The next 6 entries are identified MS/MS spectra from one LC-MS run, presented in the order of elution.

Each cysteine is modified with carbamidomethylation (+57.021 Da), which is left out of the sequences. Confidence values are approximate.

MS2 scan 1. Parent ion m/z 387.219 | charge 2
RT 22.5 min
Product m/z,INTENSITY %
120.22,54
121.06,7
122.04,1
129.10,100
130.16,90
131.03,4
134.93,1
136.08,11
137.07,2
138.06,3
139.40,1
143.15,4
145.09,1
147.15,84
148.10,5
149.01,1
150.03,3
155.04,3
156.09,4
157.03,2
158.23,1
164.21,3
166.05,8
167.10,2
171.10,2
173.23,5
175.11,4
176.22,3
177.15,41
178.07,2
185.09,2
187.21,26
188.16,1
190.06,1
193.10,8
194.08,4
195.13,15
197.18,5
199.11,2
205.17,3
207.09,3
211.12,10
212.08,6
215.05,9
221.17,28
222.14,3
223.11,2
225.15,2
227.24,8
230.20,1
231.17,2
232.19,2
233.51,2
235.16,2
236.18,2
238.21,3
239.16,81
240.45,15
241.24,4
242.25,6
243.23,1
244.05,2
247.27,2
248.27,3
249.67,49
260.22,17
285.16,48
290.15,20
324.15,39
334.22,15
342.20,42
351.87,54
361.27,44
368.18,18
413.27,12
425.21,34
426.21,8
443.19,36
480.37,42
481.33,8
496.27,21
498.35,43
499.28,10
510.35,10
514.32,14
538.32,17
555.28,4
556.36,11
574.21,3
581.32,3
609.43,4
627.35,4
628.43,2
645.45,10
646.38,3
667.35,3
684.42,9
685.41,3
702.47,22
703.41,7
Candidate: AGFHTLK (99%)
Mods: none | Theoretical neutral mass: 772.4232 Da | Bonds covered: 6 of 6 | Taxon: Mycolicibacterium smegmatis | Neutral mass: 772.423 Da
Identified fragments: immonium F at 120.22; b2 at 129.10; y1 at 147.15; y2-H2O at 242.25; a3 at 248.27; y4^2 at 249.67; y2 at 260.22; y6^2 at 351.87; y3 at 361.27; b4 at 413.27; b5-H2O at 496.27; y4 at 498.35; y4 iso1 at 499.28; b5 at 514.32; b6-H2O at 609.43; y5 at 645.45; y5 iso1 at 646.38; y6-H2O at 684.42; y6 at 702.47; y6 iso1 at 703.41

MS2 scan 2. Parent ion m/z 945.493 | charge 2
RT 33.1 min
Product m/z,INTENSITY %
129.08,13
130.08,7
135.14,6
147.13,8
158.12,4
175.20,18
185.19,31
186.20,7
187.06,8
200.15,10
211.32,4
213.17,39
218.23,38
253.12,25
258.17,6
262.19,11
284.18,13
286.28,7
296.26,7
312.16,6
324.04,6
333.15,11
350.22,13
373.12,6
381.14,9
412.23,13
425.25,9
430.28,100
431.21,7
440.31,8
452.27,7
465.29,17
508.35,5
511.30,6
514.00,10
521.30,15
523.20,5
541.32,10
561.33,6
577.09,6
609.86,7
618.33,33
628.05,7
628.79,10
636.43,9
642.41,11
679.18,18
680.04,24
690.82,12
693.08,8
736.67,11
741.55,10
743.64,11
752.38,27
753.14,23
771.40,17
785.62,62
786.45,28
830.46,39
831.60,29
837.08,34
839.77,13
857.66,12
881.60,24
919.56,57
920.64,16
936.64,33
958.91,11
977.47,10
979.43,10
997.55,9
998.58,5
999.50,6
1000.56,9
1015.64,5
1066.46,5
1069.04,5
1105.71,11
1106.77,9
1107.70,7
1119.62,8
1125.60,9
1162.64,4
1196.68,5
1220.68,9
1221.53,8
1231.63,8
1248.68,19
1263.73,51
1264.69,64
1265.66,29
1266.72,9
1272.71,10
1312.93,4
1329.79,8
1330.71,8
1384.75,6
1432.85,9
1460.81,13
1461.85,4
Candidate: IVTATREPEKFGMPDAK (99%)
Mods: none | Theoretical neutral mass: 1888.9717 Da | Bonds covered: 11 of 16 | Neutral mass: 1888.971 Da
Identified fragments: y1-H2O at 129.08; y1 at 147.13; a2 at 185.19; y2-H2O at 200.15; b2 at 213.17; y2 at 218.23; a3 at 286.28; b3-H2O at 296.26; y3 at 333.15; y4-H2O at 412.23; y4 at 430.28; y4 iso1 at 431.21; y5 at 561.33; y6 at 618.33; b6 at 642.41; b7 at 771.40; y15-H2O^2 at 830.46; b15^2 at 837.08; p-H2O^2 at 936.64; b9 at 997.55; b9 iso1 at 998.58; y10 at 1119.62; b10 at 1125.60; y11-NH3 at 1231.63; y11 at 1248.68; b11 at 1272.71; b12 at 1329.79; b12 iso1 at 1330.71; b13 at 1460.81; b13 iso1 at 1461.85

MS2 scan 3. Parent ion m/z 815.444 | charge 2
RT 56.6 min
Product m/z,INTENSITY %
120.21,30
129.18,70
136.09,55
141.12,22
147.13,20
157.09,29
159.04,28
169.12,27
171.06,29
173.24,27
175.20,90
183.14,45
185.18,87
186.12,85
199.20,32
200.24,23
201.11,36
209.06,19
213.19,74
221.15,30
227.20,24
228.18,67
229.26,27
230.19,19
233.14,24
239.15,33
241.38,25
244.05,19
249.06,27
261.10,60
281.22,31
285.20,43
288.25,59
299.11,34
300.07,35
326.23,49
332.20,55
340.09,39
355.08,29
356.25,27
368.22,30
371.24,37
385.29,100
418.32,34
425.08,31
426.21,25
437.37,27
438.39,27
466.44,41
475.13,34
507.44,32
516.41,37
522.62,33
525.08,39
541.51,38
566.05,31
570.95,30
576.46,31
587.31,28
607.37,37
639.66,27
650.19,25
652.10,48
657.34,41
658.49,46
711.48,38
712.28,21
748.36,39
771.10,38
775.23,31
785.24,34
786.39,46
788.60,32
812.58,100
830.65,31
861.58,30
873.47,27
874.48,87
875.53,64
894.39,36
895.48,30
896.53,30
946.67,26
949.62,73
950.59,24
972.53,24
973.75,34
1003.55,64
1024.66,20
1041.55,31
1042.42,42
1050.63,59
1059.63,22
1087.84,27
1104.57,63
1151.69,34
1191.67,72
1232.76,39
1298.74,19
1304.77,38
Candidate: VLLLSTGAESNEAAVR (90%)
Mods: none | Theoretical neutral mass: 1628.8733 Da | Bonds covered: 7 of 15 | Taxon: Mycolicibacterium smegmatis | Neutral mass: 1628.873 Da
Identified fragments: y1-H2O at 157.09; y1 at 175.20; a2 at 185.18; b2 at 213.19; b3 at 326.23; y12-H2O^2 at 587.31; y8 at 875.53; y10 at 1003.55; y11 at 1104.57; y12 at 1191.67; y13 at 1304.77

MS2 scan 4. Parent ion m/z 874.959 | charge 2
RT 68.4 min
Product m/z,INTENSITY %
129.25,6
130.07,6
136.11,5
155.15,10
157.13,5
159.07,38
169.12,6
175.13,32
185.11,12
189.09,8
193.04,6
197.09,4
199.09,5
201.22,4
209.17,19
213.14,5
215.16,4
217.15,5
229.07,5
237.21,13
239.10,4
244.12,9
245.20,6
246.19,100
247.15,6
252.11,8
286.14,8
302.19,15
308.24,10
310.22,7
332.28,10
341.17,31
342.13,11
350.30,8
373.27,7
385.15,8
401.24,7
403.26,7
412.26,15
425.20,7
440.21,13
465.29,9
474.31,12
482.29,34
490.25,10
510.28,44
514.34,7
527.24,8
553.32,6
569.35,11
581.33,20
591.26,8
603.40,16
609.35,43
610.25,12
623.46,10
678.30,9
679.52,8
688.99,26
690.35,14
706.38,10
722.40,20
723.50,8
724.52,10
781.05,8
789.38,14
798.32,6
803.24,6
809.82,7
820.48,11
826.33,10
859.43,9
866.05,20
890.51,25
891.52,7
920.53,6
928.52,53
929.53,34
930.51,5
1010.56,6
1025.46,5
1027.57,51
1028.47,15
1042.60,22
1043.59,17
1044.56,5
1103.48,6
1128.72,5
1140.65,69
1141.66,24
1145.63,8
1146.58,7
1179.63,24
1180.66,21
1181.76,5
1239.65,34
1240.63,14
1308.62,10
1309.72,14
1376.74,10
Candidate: GMLAHVLHTVSEIDAR (99%)
Mods: none | Theoretical neutral mass: 1747.9039 Da | Bonds covered: 13 of 15 | Taxon: Mycolicibacterium smegmatis | Neutral mass: 1747.903 Da
Identified fragments: y1-H2O at 157.13; y1 at 175.13; b2 at 189.09; y2-NH3 at 229.07; y2 at 246.19; b3 at 302.19; b4 at 373.27; y4 at 474.31; a5 at 482.29; b5 at 510.28; y9^2 at 514.34; a6 at 581.33; b6-H2O at 591.26; y5 at 603.40; b6 at 609.35; b6 iso1 at 610.25; y12^2 at 688.99; y6 at 690.35; b7 at 722.40; b7 iso1 at 723.50; y13^2 at 724.52; y14^2 at 781.05; y7 at 789.38; b8 at 859.43; p-H2O^2 at 866.05; y8 at 890.51; y8 iso1 at 891.52; y9-NH3 at 1010.56; y9 at 1027.57; y9 iso1 at 1028.47; b11-H2O at 1128.72; y10 at 1140.65; y10 iso1 at 1141.66; y11 at 1239.65; y11 iso1 at 1240.63; y12 at 1376.74

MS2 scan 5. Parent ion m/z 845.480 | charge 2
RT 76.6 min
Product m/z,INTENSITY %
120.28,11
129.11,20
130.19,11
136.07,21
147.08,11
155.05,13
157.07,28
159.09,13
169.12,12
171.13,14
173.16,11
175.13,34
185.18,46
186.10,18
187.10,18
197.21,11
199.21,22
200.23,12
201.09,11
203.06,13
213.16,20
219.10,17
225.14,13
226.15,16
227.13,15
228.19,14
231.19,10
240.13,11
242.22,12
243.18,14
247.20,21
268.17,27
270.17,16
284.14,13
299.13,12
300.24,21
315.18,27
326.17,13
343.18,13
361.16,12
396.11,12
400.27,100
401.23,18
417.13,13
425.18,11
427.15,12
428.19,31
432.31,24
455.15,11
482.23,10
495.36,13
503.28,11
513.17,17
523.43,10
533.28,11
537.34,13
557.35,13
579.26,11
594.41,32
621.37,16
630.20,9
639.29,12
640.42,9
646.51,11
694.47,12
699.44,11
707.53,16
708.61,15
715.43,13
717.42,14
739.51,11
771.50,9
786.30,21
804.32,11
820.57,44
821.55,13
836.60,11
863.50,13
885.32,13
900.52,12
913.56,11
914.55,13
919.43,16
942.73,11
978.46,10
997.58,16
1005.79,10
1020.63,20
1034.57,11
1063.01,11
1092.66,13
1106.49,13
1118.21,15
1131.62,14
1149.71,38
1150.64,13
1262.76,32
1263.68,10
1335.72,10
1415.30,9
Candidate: IGAGEIETVLLGHPGVK (99%)
Mods: none | Theoretical neutral mass: 1688.9461 Da | Bonds covered: 13 of 16 | Taxon: Mycolicibacterium smegmatis | Neutral mass: 1688.945 Da
Identified fragments: y1-H2O at 129.11; y1 at 147.08; b2 at 171.13; b3 at 242.22; b4 at 299.13; y4 at 400.27; y4 iso1 at 401.23; b5 at 428.19; y5 at 537.34; y6 at 594.41; y7 at 707.53; b8 at 771.50; y8 at 820.57; y8 iso1 at 821.55; p-H2O^2 at 836.60; y10 at 1020.63; y11 at 1149.71; y11 iso1 at 1150.64; y12 at 1262.76; y12 iso1 at 1263.68

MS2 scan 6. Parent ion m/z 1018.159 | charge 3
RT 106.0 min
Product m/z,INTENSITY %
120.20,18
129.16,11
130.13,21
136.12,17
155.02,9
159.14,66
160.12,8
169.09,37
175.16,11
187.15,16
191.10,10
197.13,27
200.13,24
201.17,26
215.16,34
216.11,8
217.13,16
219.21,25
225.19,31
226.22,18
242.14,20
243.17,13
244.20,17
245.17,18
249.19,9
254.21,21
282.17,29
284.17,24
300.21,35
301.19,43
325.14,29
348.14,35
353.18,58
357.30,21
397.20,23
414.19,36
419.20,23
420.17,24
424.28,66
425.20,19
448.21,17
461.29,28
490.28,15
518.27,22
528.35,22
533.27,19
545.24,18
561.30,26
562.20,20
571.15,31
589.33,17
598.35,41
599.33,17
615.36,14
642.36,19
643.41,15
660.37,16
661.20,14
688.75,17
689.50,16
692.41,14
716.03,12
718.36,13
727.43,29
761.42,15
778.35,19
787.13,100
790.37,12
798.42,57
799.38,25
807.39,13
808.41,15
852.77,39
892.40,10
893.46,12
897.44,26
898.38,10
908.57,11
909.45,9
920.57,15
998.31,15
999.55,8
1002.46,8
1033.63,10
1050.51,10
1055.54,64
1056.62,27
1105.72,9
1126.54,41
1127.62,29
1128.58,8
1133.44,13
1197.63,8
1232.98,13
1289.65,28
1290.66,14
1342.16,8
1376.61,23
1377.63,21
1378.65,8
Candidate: ELGAAFAEFGGWLMPVSYAGTVAEHNATR (99%)
Mods: none | Theoretical neutral mass: 3051.4549 Da | Bonds covered: 16 of 28 | Taxon: Mycolicibacterium smegmatis | Neutral mass: 3051.455 Da
Identified fragments: immonium F at 120.20; immonium Y at 136.12; immonium W at 159.14; y1 at 175.16; a2 at 215.16; b2-H2O at 225.19; b3-H2O at 282.17; b3 at 300.21; b4-H2O at 353.18; b5-H2O at 424.28; b5-H2O iso1 at 425.20; y4 at 461.29; y10^2 at 528.35; a6 at 561.30; b6 at 589.33; y5 at 598.35; y5 iso1 at 599.33; b7-H2O at 642.36; b7 at 660.37; y6 at 727.43; a8 at 761.42; y15^2 at 787.13; y7 at 798.42; y7 iso1 at 799.38; y16^2 at 852.77; y8 at 897.44; y8 iso1 at 898.38; b11 at 1050.51; y10 at 1055.54; y10 iso1 at 1056.62; y11 at 1126.54; y11 iso1 at 1127.62; y12 at 1289.65; y12 iso1 at 1290.66; y13 at 1376.61; y13 iso1 at 1377.63

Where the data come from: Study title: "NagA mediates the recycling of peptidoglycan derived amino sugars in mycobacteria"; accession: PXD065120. The sample comes from Mycolicibacterium smegmatis. Enzyme used for proteolysis: trypsin. Instrument = Orbitrap Fusion. Fragment m/z values are accurate only to about 0.5.